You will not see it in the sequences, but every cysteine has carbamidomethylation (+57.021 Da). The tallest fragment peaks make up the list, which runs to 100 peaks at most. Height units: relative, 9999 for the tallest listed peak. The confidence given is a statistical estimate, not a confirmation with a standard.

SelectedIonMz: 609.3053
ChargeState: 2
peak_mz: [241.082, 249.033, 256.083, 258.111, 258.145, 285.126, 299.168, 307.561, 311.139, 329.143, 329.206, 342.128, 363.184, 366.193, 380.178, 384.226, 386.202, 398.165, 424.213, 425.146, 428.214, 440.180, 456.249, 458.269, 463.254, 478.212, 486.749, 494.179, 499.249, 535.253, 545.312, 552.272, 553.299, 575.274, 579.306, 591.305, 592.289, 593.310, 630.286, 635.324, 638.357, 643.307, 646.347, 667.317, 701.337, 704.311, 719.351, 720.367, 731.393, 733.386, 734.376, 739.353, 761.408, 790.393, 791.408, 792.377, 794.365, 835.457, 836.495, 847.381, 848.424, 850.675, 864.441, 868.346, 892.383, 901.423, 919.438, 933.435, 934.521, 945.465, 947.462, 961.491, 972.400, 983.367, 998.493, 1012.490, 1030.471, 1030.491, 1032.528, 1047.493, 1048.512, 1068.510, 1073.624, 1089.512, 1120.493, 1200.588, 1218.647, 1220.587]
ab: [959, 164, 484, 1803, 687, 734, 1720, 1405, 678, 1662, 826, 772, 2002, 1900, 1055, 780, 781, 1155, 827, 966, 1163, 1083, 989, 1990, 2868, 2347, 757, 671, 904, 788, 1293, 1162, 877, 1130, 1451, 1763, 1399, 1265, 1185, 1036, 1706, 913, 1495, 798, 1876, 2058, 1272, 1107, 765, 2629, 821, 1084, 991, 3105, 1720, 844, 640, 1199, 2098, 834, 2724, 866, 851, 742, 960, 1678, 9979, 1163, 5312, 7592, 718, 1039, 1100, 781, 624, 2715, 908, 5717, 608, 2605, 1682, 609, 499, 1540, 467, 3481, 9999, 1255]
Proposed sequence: GLQEAQLDDTK (secure)
Precursor mass error: +2.1 ppm
Matched intensity: 23%
Bonds covered: 7 of 10
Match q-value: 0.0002
Assigned peaks:
* 299.168 = b3
* 329.143 = QEA internal
* 363.184 = y3
* 428.214 = b4
* 478.212 = y4
* 499.249 = b5
* 591.305 = y5
* 701.337 = y6-H2O
* 719.351 = y6
* 790.393 = y7
* 901.423 = y8-H2O
* 919.438 = y8
* 1030.471 = y9-NH3
* 1047.493 = y9

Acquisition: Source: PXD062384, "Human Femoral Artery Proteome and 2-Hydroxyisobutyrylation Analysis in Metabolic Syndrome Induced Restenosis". The sample under study is from Homo sapiens. Proteins were digested with trypsin. The peptides were measured on timsTOF Pro. Multiply charged fragments may be listed at their singly charged m/z, since the data were charge-deconvoluted.